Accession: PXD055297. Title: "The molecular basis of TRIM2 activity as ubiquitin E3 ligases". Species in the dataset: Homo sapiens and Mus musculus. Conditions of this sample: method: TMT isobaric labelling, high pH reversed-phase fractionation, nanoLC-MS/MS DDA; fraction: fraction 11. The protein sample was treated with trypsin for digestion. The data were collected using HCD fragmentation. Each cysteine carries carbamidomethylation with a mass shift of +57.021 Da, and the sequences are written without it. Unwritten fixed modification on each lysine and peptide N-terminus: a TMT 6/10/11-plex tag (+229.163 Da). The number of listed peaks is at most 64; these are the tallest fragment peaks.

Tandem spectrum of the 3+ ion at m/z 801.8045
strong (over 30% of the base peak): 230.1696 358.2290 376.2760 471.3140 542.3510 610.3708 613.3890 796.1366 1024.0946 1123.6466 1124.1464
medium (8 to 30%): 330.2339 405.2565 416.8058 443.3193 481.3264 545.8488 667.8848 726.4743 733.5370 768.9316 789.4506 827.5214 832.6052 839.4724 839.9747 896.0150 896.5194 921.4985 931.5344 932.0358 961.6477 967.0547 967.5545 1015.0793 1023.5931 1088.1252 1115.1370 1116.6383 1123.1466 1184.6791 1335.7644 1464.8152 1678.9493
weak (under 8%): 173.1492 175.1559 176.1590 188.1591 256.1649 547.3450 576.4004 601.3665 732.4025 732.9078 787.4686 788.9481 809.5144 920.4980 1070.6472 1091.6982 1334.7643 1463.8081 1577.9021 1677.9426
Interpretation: QLAALTLEDEEEVKK
Probability: 99%
Elemental formula: C98[13C]12H186N21[15N]3O34
Monoisotopic mass: 2402.3877 Da
Mass error: +1.7 ppm
Matched intensity: 69%
Backbone bonds with an ion: 14 of 14
Fragment matches:
376.2760	y1
733.5370	y2
832.6052	y3
416.8058	y3^2
961.6477	y4
481.3264	y4^2
545.8488	y5^2
610.3708	y6^2
1334.7643	y7
667.8848	y7^2
1463.8081	y8
732.4025	y8^2
788.9481	y9^2
1677.9426	y10
839.4724	y10^2
896.0150	y11^2
931.5344	y12^2
967.0547	y13^2
1023.5931	y14^2
358.2290	b1
471.3140	b2
542.3510	b3
613.3890	b4
726.4743	b5
827.5214	b6
1184.6791	b9
601.3665	y6-H2O^2
1015.0793	y14-NH3^2
809.5144	b6-H2O
330.2339	a1
443.3193	a2
796.1366	precursor-NH3^3
256.1649	internal LAA
230.1696	tag ion
732.9078	y8^2 iso1
789.4506	y9^2 iso1
839.9747	y10^2 iso1
896.5194	y11^2 iso1
1335.7644	y7 iso1
1464.8152	y8 iso1
1678.9493	y10 iso1